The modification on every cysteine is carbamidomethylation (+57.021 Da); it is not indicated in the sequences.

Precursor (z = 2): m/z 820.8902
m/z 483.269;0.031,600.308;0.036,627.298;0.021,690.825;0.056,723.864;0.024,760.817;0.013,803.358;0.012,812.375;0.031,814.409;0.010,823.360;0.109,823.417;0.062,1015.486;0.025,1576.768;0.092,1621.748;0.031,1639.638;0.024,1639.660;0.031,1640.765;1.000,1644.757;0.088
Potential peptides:
1. IM[Oxidation]HLDSVNDEPAQR (confidence 60%)
Observed mass: 1639.766 Da
Marked peaks: prec 1640.765, y12²⁺ 690.825, y5 600.308, prec-NH3²⁺ 812.375, y9 1015.486

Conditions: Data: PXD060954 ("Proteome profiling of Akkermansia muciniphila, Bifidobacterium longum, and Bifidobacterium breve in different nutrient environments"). The specimen is from Akkermansia muciniphila ATCC BAA-835. Sample conditions: strain: ATCC BAA-835; treatment: monoculture; medium: BHI base medium; material: cell pellet; time: 24 h. Proteolysis was carried out with trypsin. Acquired on timsTOF Pro.